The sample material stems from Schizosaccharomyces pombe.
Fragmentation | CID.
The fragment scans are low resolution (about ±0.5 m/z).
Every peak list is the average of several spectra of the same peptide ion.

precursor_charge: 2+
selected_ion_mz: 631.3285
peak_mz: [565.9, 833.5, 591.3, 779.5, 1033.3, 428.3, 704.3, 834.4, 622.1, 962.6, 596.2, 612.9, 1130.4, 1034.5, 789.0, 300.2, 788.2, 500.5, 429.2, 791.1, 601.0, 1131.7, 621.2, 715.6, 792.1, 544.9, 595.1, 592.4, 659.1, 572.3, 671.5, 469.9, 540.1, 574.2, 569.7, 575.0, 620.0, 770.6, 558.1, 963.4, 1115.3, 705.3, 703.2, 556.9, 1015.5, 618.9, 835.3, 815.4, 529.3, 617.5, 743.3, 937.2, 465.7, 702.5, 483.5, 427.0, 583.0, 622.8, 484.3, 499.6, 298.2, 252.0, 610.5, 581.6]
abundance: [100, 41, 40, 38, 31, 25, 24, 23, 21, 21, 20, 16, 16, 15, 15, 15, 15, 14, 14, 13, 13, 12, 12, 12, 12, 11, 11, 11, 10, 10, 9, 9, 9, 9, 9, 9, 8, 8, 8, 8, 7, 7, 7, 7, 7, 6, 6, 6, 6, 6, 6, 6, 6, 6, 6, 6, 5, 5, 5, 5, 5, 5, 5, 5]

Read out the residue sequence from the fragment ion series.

The precursor ion (m/z 631.3285, charge 2+) has a neutral mass of 1260.642 Da.

y ions, from the C-terminus, starting at water plus a proton (19.018):
y 428.3: +409.3 = a gap of unknown composition
y 591.3: +163.0 = Y
y 704.3: +113.0 = L/I
y 833.5: +129.2 = E
y 962.6: +129.1 = E
y 1033.3: +70.7 = A
y 1130.4: +97.1 = P
Subtract the last y ion from the whole peptide (MH+): 131.2 = M

b series from the N-terminal end, starting value H+ (1.007):
b 300.2: +299.2 = a gap that could be L/I + W
b 558.1: +257.9 = a gap consistent with E + E
b 671.5: +113.4 = L/I

So far the sequence reads MPAEELY[gap 409.3], with masses in place of the unread parts. Read L as L or I.

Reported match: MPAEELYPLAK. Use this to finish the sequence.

PLAK accounts for the 409.3 gap (calc. 409.269).
Peptide mass: 1260.642 Da (calculated).

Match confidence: 99%
Identified fragments:
- b3, 300.2
- y4, 428.3
- b5-H2O, 540.1
- b5, 558.1
- y10++, 565.9
- y5, 591.3
- y5 iso1, 592.4
- b6, 671.5
- y6, 704.3
- y6 iso1, 705.3
- y7-H2O, 815.4
- y7, 833.5
- y8, 962.6
- y8 iso1, 963.4
- y9-H2O, 1015.5
- y9, 1033.3
- y9 iso1, 1034.5
- y10, 1130.4